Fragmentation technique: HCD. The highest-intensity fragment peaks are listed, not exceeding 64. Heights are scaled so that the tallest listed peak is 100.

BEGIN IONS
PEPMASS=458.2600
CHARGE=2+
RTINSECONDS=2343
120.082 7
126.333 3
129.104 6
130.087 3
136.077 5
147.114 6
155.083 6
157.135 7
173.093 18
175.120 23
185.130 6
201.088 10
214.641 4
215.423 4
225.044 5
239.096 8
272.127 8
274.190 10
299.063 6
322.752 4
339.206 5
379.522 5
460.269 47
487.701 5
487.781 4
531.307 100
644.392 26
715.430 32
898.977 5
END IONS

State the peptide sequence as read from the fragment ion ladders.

Charge 2+ and m/z 458.2600 put the neutral mass of the precursor at 914.505 Da.

y ladder, starting at 19.018 for water plus a proton, read from the C-terminus:
y1 175.120: +156.102 = R
y2 274.190: +99.070 = V
y3 460.269: +186.079 = W
y4 531.307: +71.038 = A
y5 644.392: +113.085 = L/I
y6 715.430: +71.038 = A
Mass difference, last y ion to MH+: 200.08 = possibly A + E (order not shown)

b ions read from the N-terminal end; the starting point is a proton (1.007):
b2 201.088: +200.081 = possibly A + E (order not shown)
b3 272.127: +71.039 = A

These singly charged ions give only part of the sequence: <200.081>ALAWVR. Each L may be isoleucine.

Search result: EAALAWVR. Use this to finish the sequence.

200.081: EA, 200.080 by calculation
Whole peptide: calculated 914.497 Da, measured 914.505.

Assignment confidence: 99%
Annotated peaks:
175.120 → y1
274.190 → y2
460.269 → y3
531.307 → y4
644.392 → y5
715.430 → y6
201.088 → b2
272.127 → b3
173.093 → a2
157.135 → internal AL-CO
185.130 → internal AL